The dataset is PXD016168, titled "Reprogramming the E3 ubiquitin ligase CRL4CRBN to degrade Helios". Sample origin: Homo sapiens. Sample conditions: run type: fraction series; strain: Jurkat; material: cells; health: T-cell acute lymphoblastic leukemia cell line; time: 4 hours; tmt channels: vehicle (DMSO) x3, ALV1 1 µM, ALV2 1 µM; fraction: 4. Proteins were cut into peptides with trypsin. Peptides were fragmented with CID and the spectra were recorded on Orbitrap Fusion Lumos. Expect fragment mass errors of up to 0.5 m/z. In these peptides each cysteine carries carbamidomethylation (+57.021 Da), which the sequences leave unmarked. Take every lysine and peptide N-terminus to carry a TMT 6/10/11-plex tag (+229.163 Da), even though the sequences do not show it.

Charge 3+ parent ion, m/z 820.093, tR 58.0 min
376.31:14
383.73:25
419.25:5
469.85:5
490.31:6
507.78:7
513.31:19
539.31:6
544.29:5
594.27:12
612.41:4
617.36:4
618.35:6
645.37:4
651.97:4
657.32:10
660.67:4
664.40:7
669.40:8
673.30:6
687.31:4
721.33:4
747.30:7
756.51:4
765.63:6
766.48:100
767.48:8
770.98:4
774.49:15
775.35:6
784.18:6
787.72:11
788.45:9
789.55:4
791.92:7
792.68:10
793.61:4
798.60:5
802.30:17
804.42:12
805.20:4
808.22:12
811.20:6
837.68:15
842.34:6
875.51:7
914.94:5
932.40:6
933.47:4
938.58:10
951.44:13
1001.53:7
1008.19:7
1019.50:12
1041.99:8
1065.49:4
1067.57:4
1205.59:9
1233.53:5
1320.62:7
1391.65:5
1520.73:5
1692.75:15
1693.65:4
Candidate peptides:
- VSQTETGSWS(+27.99)AETAPGVHK (0.80)
- VSQTETGS(+27.99)WSAETAPGVHK (0.05)
The doubt is over which residue is modified.
From protein: SH2 domain-containing protein 1A (SH2D1A, O60880)
Species: Homo sapiens
Neutral mass: 2457.257 Da
Identified fragments under the best match:
mz,ion
766.48,y5
383.73,y5²⁺
513.31,y2
802.30,b13-H2O²⁺
774.49,b5
1692.75,b14
837.68,y6 or b14-H2O²⁺
376.31,y1
594.27,b9-H2O²⁺
1019.50,b8
938.58,y7
792.68,y13²⁺
1205.59,b9
767.48,y5 isotope
669.40,y4
1041.99,b18²⁺
1320.62,b10
1001.53,b8-H2O
875.51,b6
932.40,b7
775.35,b5 isotope
618.35,y10-H2O²⁺
1520.73,b12
1391.65,b11
544.29,b3
914.94,b16-H2O²⁺
469.85,y7²⁺
645.37,b4
612.41,y3
651.97,b10-H2O²⁺
933.47,b7 isotope
1693.65,b14 isotope
1067.57,y8
1065.49,y18²⁺
617.36,a4
687.31,b11-H2O²⁺